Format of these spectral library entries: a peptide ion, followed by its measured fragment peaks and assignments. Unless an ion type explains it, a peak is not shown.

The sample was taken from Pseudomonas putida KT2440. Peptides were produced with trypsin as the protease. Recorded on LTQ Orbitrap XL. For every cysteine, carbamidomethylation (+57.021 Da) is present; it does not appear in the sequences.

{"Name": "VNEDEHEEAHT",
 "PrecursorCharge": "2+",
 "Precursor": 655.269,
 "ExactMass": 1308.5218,
 "mz": [110.071,214.118,239.115,257.124,328.161,539.706,548.708,595.736,596.728,605.734,646.265,646.758,723.308,852.346,853.338,967.374,982.377,1053.408],
 "ab": [999,441,145,233,65,55,27,219,199,566,429,264,215,28,95,206,27,248],
 "ion": ["immonium H","b2","y2-H2O","y2","y3","y9-H2O(2+)","y9(2+)","b10(2+)","y10-H2O(2+)","y10(2+)","parent-H2O(2+)","parent-NH3(2+)","y6","y7","b7","y8","b8","b9"]}
Probability correct: 99%